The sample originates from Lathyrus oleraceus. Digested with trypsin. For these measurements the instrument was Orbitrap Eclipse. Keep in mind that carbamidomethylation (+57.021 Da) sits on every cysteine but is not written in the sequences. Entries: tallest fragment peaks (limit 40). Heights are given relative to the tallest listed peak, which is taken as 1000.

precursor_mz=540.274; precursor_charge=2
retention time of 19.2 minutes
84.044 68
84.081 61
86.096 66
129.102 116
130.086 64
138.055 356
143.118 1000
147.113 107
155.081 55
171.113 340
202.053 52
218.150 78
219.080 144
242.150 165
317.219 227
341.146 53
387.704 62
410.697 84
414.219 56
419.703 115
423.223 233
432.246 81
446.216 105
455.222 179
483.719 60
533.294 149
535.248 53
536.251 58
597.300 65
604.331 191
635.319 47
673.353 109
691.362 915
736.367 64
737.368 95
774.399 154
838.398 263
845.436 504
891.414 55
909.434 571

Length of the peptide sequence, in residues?
11 residues in total.

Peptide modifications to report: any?
Yes. Mods: oxidation on M4.

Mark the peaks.
147.11 y1; 317.22 y3; 432.25 y4; 533.29 y5; 604.33 y6; 691.36 y7; 838.40 y8; 419.70 y8(2+); 909.43 y9; 455.22 y9(2+); 171.11 b2; 242.15 b3; 129.10 y1-18; 130.09 y1-17; 673.35 y7-18; 774.40 y8-64; 387.70 y8-64(2+); 410.70 y8-18(2+); 845.44 y9-64; 423.22 y9-64(2+); 446.22 y9-18(2+); 143.12 a2; 219.08 AM(+15.99) internal; 84.08 immonium K-17; 86.10 immonium L/I

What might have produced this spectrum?
* AVAM(+15.99)SATDGLK, near certain, 99%

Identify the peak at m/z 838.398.
The peak at m/z 838.398 is the ion y8, which here means the last 8 residues (MSATDGLK), charge 1+.

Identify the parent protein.
ATP synthase subunit beta, chloroplastic (atpB, P05037, Pisum sativum), residues 76 to 86.

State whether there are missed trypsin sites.
Zero.

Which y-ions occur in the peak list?
y1, y3, y4, y5, y6, y7, y8 and y9.